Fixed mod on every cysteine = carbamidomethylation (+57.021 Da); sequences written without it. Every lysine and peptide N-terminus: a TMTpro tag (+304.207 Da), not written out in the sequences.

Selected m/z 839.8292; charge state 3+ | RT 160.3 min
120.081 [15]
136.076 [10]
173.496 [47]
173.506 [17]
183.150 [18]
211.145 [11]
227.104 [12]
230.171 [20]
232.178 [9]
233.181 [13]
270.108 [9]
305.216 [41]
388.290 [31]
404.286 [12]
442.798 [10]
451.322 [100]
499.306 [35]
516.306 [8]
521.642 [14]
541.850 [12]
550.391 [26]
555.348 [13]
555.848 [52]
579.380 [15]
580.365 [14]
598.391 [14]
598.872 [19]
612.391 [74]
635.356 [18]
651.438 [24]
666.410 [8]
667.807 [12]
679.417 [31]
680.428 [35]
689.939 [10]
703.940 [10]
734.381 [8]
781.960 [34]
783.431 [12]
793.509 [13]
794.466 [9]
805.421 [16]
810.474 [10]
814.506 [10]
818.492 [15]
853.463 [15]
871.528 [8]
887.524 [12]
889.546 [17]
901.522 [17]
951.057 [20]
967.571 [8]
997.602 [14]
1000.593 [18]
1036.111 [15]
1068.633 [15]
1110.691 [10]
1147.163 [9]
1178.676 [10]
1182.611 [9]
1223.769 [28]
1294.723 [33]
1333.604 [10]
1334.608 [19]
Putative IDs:
  KMELLPETSSLTQK (confidence 99%)
Modifications: only the fixed ones
Formula: C93[13C]21H196N20[15N]6O33S
Theoretical neutral mass: 2516.4705 Da
Cleavages seen: 9 of 13
Protein match: Cilia- and flagella-associated protein 36 (Cfap36, Q8C6E0)
Species: Mus musculus
Neutral mass: 2516.466 Da
Residues whose order the peaks leave open: K1-E3, P6-E7
Annotated peaks: 305.216: tag ion | 451.322: y(1) | 499.306: b(3)^2 | 555.848: b(4)^2 | 579.380: y(2) | 612.391: b(5)^2 | 680.428: y(3) | 793.509: y(4) | 810.474: b(9)-18^2 | 967.571: y(6) | 997.602: b(3) | 1068.633: y(7) | 1110.691: b(4) | 1223.769: b(5) | 1294.723: y(9)

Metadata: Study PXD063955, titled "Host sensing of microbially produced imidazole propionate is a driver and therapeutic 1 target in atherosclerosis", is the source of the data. This one is from Mus musculus. The peptides come from proteins digested with trypsin. Fragment spectra were generated by HCD and measured on Orbitrap Fusion.